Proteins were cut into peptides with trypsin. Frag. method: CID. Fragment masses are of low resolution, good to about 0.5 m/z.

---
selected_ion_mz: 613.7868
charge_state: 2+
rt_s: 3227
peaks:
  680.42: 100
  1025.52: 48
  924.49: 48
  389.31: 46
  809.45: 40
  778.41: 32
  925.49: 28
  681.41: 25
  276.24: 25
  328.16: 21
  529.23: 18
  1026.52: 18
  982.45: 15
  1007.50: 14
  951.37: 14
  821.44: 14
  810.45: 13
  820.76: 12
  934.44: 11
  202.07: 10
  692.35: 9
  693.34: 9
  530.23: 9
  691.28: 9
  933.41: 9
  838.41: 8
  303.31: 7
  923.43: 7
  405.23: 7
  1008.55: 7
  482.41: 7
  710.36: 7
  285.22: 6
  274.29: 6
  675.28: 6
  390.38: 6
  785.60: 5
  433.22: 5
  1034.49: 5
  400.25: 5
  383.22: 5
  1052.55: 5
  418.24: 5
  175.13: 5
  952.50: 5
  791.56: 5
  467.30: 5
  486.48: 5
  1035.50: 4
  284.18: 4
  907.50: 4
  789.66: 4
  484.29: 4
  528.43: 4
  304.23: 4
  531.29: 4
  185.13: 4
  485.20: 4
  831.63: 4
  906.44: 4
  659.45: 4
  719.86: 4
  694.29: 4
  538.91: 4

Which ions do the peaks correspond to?
y1 175.13
y2 276.24
y3 389.31
y5 680.42
y6 809.45
y6++ 405.23
y7 924.49
y8 1025.52
b2 202.07
b3 303.31
b4 418.24
b6 710.36
b7 838.41
b8 951.37
b9 1052.55
y7-H2O 906.44
y7-NH3 907.50
y8-H2O 1007.50
b2-NH3 185.13
b3-H2O 285.22
b4-H2O 400.25
b5-H2O 529.23
b6-H2O 692.35
b8-H2O 933.41
b8-NH3 934.44
b9-H2O 1034.49
a8 923.43
y3 isotope 390.38
y5 isotope 681.41
y6 isotope 810.45
y7 isotope 925.49
b8 isotope 952.50
y8 isotope 1026.52

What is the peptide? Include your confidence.
SNTDEYQITR (very high)